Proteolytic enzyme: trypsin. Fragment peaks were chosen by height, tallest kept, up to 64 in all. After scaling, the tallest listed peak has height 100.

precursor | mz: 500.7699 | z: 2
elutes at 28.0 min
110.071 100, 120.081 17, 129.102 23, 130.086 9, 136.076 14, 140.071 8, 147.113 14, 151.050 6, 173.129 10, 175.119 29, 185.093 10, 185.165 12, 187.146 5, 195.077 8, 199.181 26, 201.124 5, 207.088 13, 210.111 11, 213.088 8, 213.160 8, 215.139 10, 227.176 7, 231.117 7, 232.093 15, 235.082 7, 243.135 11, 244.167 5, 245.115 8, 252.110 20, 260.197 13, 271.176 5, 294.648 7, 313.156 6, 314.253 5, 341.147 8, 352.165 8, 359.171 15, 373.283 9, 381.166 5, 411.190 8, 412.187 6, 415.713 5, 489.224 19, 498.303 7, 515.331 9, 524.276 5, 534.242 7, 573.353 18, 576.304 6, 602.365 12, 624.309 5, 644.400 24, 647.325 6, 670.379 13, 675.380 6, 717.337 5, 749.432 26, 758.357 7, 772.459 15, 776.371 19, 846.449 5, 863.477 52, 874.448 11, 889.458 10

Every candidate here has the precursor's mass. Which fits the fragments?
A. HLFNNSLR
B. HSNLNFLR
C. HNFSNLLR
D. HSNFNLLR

C, sequence HNFSNLLR. b and y ions with a match: 2 for A, 2 for B, 6 for C and 3 for D.

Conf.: 99%
Peaks accounted for: immonium H = 110.071 | y7 = 863.477 | y1 = 175.119 | y6 = 749.432 | b2 = 252.110 | immonium F = 120.081 | y5 = 602.365 | y4 = 515.331 | b2-NH3 = 235.082 | y4-NH3 = 498.303 | y2-NH3 = 271.176 | y7-NH3 = 846.449 | b3-H2O = 381.166
Probable second peptide in the scan: HDVHVELPPSELK, charge 3, m/z 500.60; its peaks: y1 = 147.113 | y2 = 260.197 | b3 = 352.165 | b4 = 489.224 | y6 = 670.379 | b6 = 717.337